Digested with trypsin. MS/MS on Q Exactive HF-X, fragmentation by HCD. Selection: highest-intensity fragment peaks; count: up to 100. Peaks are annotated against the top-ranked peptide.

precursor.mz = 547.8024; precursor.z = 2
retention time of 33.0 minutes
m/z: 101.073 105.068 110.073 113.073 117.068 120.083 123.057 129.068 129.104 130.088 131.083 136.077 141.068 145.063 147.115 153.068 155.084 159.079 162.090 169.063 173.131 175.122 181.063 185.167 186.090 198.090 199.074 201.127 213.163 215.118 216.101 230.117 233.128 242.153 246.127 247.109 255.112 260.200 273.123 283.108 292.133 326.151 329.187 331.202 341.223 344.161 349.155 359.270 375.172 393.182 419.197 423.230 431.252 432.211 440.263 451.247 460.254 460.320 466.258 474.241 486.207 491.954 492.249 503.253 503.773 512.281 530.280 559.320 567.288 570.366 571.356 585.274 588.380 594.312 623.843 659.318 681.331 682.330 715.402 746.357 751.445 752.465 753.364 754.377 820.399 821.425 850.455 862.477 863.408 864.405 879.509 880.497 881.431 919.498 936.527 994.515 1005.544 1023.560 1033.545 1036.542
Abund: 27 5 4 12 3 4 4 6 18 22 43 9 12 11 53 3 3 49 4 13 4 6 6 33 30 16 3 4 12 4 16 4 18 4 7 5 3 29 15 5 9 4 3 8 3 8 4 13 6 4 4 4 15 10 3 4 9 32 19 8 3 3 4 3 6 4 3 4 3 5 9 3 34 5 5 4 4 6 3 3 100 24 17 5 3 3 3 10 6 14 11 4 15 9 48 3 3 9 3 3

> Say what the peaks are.
y1 +K = 147.12 | y2 +I = 260.20 | y3 +V = 359.27 | y4 +T = 460.32 | y5 +Q = 588.38 | y6 +Y = 751.45 | y7 +Q = 879.51 | y8 +G = 936.53 | y9 +S = 1023.56 | y9²⁺ = 512.28 | b2 +AS = 159.08 | b3 +G = 216.10 | b4 +Q = 344.16 | y1-H2O = 129.10 | y1-NH3 = 130.09 | y5-H2O = 570.37 | y5-NH3 = 571.36 | y7-NH3 = 862.48 | y7-H2O²⁺ = 431.25 | y8-NH3 = 919.50 | y8-NH3²⁺ = 460.25 | y9-H2O = 1005.54 | y9-NH3²⁺ = 503.77 | b2-H2O = 141.07 | b3-H2O = 198.09 | b4-H2O = 326.15 | a2 = 131.08 | internal SG-CO = 117.07 | internal SG = 145.06 | internal TV-CO = 173.13 | internal GQ = 186.09 | internal TV = 201.13 | internal QT = 230.12 | internal SGQ-H2O = 255.11 | internal SGQ = 273.12 | internal QY = 292.13 | internal QTV = 329.19 | internal GQY = 349.16 | internal YQT-H2O = 375.17 | internal YQT = 393.18 | internal YQTV = 492.25 | imm. Q = 101.07 | imm. Y = 136.08

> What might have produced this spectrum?
ASGQYQTVIK (0.99)
Further peaks fit a co-eluting peptide: VLQANGSFEK, 2+, precursor 546.80. Ions: b2 = 213.16 | b3 = 341.22 | y3 = 423.23 | y5 = 567.29 | y6 = 681.33